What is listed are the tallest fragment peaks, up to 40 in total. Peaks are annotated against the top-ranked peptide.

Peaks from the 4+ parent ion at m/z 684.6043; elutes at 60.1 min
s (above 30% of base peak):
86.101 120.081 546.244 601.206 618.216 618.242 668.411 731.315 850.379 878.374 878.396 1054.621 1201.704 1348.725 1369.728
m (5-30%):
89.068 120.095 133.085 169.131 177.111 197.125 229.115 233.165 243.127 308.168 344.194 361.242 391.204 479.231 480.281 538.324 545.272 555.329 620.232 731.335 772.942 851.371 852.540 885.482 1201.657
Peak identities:
361.24  y3 +TIK
555.33  y5 +GH
668.41  y6 +L
852.54  y8 +IA
1054.62  y10 +TT
1201.70  y11 +F
772.94  y14++ +PVF
618.24  b5
731.32  b6 +L
878.37  b7 +F
601.21  b5-NH3
120.08  imm(F)
Candidate: REGC(+57.02)DLFIEAPVFFTTIALGHTIK (highly likely, 90%)
PTMs: carbamidomethylation on C4; Formula: C126H195N31O35S; Theoretical neutral mass: 2734.4153 Da; Precursor error: -9.9 ppm; Bonds covered: 10 of 23; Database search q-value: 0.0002; Species: Helicobacter pylori; Residues the ladder does not order: R1-D5, I8-A10, P11-F13, I17-A18, G20-H21, T22-K24

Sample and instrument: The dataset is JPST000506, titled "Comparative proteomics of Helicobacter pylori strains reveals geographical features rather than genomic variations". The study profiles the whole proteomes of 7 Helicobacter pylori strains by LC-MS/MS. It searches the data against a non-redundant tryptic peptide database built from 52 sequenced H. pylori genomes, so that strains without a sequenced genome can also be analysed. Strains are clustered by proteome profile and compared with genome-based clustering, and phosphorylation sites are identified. Experimental condition: organism: Helicobacter pylori. Enzyme: trypsin.